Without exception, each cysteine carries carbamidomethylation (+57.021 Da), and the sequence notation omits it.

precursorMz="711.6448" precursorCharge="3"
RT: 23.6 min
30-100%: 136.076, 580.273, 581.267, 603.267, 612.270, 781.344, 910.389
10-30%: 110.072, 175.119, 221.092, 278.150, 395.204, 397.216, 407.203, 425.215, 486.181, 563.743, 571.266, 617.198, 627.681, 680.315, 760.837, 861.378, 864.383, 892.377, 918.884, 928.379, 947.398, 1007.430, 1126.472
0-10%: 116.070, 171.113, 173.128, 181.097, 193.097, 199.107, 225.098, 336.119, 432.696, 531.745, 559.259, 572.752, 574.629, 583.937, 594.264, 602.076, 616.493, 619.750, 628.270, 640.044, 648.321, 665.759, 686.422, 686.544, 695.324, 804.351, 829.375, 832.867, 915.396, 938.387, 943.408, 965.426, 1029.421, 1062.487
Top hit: SISHPESGDPPTM[Oxidation]AEGEGYR
Probability: 90%
Formula: C88H133N25O35S
Precursor error: +0.4 ppm
Share of listed intensity explained: 72%
Bond coverage: 9 of 19
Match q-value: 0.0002
Source protein: Acyl-coenzyme A thioesterase 11 (Acot11, Q8VHQ9)
Organism: Mus musculus
Precursor neutral mass: 2131.913 Da
Interpreted peaks: 175.119 is y1; 395.204 is y3; 581.267 is y5; 781.344 is y7; 928.379 is y8; 1029.421 is y9; 1126.472 is y10; 563.743 is y10^2; 612.270 is y11^2; 425.215 is b4; 910.389 is b9; 1007.430 is b10; 603.267 is b12^2; 864.383 is y8-64; 965.426 is y9-64; 1062.487 is y10-64; 531.745 is y10-64^2; 580.273 is y11-64^2; 407.203 is b4-18; 892.377 is b9-18; 594.264 is b12-18^2; 173.128 is a2; 397.216 is a4; 171.113 is int(PT-28); 181.097 is int(PT-18); 193.097 is int(GY-28); 199.107 is int(PT); 221.092 is int(GY); 225.098 is int(SH); 486.181 is int(PESGD); 110.072 is H immonium; 136.076 is Y immonium

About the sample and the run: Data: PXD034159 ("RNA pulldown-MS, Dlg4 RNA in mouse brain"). This sample is of Mus musculus origin. Experimental condition: material: brain lysate; extract: RNA pulldown eluate (biotin elution). Protease for the digest: trypsin. Measurements were performed with Q Exactive HF as the instrument.